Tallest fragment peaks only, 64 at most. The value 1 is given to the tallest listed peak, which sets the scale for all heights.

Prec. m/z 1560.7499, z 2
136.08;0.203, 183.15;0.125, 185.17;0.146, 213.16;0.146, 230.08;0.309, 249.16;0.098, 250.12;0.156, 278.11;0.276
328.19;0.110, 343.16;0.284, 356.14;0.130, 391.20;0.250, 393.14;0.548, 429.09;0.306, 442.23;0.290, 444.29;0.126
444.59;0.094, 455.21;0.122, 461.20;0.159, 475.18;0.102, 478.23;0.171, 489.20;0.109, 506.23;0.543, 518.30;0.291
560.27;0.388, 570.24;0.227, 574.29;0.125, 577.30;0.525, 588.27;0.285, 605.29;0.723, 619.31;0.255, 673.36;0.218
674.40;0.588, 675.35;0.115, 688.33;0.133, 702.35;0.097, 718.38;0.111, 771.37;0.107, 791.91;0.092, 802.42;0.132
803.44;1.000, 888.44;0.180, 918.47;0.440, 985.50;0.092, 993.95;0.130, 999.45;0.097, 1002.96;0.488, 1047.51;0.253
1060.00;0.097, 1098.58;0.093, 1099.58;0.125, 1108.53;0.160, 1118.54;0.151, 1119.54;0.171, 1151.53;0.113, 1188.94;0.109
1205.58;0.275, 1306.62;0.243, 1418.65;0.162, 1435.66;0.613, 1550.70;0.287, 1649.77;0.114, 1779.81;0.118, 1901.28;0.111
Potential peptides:
#1 VLDNYLTSPLPEEVDETSAEDEGVSQRK (confident, 99%)
Elemental formula: C132H210N34O53
Mass error: +2.2 ppm
Share of listed intensity explained: 75%
Backbone bonds with an ion: 18 of 27
Organism: Homo sapiens
Observed mass: 3119.485 Da
Order not shown by the fragments: V1-L2, S8-L10, P11-E13, G23-V24, S25-K28
Fragment assignments:
136.08;0.203 imm. Y, 183.15;0.125 unknown, 185.17;0.146 a2, 213.16;0.146 b2, 230.08;0.309 internal-DN, 249.16;0.098 unknown, 250.12;0.156 internal-NY-CO, 278.11;0.276 internal-NY
328.19;0.110 b3, 343.16;0.284 internal-LDN, 356.14;0.130 internal-PEE, 391.20;0.250 internal-NYL, 393.14;0.548 internal-DNY, 429.09;0.306 unknown, 442.23;0.290 b4, 444.29;0.126 unknown
444.59;0.094 unknown, 455.21;0.122 internal-PEEV, 461.20;0.159 unknown, 475.18;0.102 unknown, 478.23;0.171 unknown, 489.20;0.109 unknown, 506.23;0.543 internal-LDNY, 518.30;0.291 y4
560.27;0.388 unknown, 570.24;0.227 internal-PEEVD, 574.29;0.125 unknown, 577.30;0.525 a5, 588.27;0.285 b5-NH3, 605.29;0.723 b5, 619.31;0.255 unknown, 673.36;0.218 unknown
674.40;0.588 y6, 675.35;0.115 unknown, 688.33;0.133 unknown, 702.35;0.097 unknown, 718.38;0.111 b6, 771.37;0.107 unknown, 791.91;0.092 unknown, 802.42;0.132 unknown
803.44;1.000 y7, 888.44;0.180 b8-H2O, 918.47;0.440 y8, 985.50;0.092 b9-H2O, 993.95;0.130 y18-H2O 2+, 999.45;0.097 unknown, 1002.96;0.488 y18 2+, 1047.51;0.253 y9
1060.00;0.097 unknown, 1098.58;0.093 b10-H2O, 1099.58;0.125 b10-NH3, 1108.53;0.160 unknown, 1118.54;0.151 y10, 1119.54;0.171 y10 isotope, 1151.53;0.113 y21 2+, 1188.94;0.109 unknown
1205.58;0.275 y11, 1306.62;0.243 y12, 1418.65;0.162 y13-NH3, 1435.66;0.613 y13, 1550.70;0.287 y14, 1649.77;0.114 y15, 1779.81;0.118 unknown, 1901.28;0.111 unknown

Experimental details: Organism(s): Homo sapiens. The sample: clinical group: histologically normal; time: fetal; material: testis; extract: SDS-PAGE gel protein fractionation; method: gel fractionation, LTQ Orbitrap Velos; fraction: 17. Enzyme: trypsin. Which fragmentation method? HCD.